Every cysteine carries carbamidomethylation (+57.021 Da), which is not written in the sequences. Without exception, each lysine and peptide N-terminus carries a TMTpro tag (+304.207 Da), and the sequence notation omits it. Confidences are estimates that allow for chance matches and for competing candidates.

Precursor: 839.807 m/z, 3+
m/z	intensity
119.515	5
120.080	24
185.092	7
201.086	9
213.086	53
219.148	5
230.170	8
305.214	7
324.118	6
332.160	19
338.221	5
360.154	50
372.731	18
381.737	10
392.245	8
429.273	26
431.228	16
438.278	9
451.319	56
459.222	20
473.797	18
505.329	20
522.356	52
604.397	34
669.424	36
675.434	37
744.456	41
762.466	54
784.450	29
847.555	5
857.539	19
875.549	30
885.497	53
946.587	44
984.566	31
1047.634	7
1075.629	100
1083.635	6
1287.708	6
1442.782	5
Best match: SLVASLAEPDFVVTDFAK
Estimated confidence: 99%
Mods: only the fixed ones
Monoisotopic mass: 2516.4023 Da
Explained intensity: 85%
Backbone bonds with an ion: 16 of 17
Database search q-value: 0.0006
Organism: Homo sapiens
Measured neutral mass: 2516.399 Da
Stretches of unproven order: P9-D10
Marked peaks:
451.319 y1
522.356 y2
669.424 y3
784.450 y4
885.497 y5
984.566 y6
1083.635 y7
1442.782 y10
392.245 b1
505.329 b2
604.397 b3
675.434 b4
762.466 b5
875.549 b6
946.587 b7
1075.629 b8
1287.708 b10
744.456 b5-H2O
857.539 b6-H2O
847.555 a6
1047.634 a8
185.092 internal-PD-CO
201.086 internal-AE
213.086 internal-PD
360.154 internal-PDF
459.222 internal-PDFV
120.080 imm F
305.214 whole tag

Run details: Sample species: Homo sapiens. Cleaved with trypsin. Fragmentation by HCD; spectra measured on Orbitrap Exploris 480.